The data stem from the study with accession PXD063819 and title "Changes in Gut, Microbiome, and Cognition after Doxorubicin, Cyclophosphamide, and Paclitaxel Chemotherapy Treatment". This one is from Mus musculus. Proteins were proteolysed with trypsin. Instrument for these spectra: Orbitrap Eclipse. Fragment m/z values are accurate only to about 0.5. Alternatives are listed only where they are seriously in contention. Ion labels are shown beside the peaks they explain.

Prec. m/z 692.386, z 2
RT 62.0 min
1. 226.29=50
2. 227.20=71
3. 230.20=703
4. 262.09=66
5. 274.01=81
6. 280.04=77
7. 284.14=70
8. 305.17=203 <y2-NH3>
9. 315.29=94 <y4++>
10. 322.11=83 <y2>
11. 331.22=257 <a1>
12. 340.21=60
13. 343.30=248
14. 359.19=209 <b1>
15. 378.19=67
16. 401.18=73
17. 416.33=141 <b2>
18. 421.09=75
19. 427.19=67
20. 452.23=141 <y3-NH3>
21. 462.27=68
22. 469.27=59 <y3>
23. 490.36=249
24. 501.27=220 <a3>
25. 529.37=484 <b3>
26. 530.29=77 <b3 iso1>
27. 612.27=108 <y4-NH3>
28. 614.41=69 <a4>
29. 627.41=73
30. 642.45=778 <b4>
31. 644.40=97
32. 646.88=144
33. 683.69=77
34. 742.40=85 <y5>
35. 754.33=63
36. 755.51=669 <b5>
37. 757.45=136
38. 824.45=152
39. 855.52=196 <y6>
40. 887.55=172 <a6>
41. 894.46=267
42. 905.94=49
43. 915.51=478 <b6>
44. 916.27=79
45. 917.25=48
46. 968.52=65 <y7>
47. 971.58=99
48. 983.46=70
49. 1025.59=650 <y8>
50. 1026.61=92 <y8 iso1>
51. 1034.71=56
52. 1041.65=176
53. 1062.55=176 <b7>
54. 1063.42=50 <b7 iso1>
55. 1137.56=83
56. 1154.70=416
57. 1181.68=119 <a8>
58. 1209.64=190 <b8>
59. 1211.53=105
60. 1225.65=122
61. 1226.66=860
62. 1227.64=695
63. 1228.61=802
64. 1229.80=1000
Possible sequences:
#1 (tmt)-EGLLLC(cam)FFR (firm)
Mods: a TMT 6/10/11-plex tag on the N-terminus and carbamidomethylation on C6
Molecular formula: C62[13C]4H103N14[15N]O15S
Calculated monoisotopic mass: 1382.7583 Da
Backbone bonds with an ion: 8 of 8
From protein: NPC1-like intracellular cholesterol transporter 1 (Npc1l1, Q6T3U4)
Organism: Mus musculus
Precursor neutral mass: 1382.757 Da
Stretches of unproven order: none